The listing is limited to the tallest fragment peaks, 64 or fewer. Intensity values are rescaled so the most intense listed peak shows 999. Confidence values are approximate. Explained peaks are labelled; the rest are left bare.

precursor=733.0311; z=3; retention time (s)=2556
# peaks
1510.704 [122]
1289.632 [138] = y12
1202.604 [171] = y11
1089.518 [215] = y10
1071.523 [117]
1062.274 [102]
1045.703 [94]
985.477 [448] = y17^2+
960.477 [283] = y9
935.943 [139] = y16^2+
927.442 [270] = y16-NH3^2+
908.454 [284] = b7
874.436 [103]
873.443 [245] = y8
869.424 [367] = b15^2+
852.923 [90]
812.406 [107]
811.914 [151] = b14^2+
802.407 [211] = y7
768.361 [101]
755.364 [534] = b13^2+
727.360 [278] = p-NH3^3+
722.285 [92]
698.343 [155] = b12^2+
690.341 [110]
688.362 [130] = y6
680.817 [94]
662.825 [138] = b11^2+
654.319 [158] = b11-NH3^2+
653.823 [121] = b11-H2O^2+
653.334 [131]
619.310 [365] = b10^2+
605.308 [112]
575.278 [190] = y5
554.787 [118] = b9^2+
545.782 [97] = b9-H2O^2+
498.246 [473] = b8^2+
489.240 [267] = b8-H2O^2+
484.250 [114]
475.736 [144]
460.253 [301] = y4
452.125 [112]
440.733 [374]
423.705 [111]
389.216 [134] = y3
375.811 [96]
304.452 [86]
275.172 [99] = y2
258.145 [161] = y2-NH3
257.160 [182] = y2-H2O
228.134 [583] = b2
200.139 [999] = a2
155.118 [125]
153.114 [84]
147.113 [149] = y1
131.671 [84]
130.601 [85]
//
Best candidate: NIVQRC(+57.02)HSLESANIDANQK
Estimated confidence: 99%
PTMs: carbamidomethylation on C6
Formula: C89H149N31O32S
Organism: Trichoplusia ni
Order not fixed by the main ion series: N1-I2, Q4-H7

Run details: The material is from Trichoplusia ni. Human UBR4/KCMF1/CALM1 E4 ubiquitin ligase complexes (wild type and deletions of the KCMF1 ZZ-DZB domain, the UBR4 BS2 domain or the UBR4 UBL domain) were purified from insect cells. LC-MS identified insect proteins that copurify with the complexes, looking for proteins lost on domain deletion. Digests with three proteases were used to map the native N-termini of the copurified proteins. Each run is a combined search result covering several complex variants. Cleaved with trypsin. MS2 spectra: HCD, acquired on Orbitrap Exploris 480.